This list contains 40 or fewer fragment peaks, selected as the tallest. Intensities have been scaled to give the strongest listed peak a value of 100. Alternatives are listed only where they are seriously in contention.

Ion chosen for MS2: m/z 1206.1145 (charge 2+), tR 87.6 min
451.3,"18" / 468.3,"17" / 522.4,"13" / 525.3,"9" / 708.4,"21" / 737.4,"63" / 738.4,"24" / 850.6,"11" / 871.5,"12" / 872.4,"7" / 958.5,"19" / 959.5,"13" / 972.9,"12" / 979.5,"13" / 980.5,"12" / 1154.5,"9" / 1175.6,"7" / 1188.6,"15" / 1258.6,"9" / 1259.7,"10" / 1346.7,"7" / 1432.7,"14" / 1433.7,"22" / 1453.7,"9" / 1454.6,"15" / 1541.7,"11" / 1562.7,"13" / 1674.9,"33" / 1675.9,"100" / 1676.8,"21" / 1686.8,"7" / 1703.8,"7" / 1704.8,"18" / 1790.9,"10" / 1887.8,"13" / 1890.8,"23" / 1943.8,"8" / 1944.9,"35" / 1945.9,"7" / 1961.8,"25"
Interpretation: (tmtpro)-YGPN(deam)LESSGGWSYWAK(tmtpro)
Confidence: 99%
PTMs: a TMTpro tag on the N-terminus, deamidation on N4 and a TMTpro tag on K16; Calculated mass: 2410.2091 Da; Error: +2.2 ppm; Cleavages seen: 11 of 15; Protein match: Flagellar hook-length control protein FliK (KY5_7610, A0A291QM47); Protein positions: 141-156; Precursor neutral mass: 2410.214 Da; Residues the ladder does not order: P3-N4, G9-W11
Annotation:
451.3: y1
468.3: b1
522.4: y2
525.3: b2
708.4: y3
737.4: b4
738.4: b4 iso1
850.6: b5
871.5: y4
872.4: y4 iso1
958.5: y5
959.5: y5 iso1
972.9: y15++
979.5: b6
1258.6: y8
1432.7: y10
1453.7: b11
1674.9: y12
1675.9: a13
1686.8: b13-NH3
1703.8: b13

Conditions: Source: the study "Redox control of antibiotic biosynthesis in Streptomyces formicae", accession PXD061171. Organism(s): Streptomyces formicae. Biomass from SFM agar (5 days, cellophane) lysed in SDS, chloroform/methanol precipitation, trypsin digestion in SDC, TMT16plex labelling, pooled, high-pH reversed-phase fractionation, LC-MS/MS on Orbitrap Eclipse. The sample: material: whole-cell biomass; medium: SFM agar; time: 5 days growth. The protease here was trypsin. Fragmentation by CID; spectra measured on Orbitrap Eclipse. Fragment tolerance: 0.5 m/z.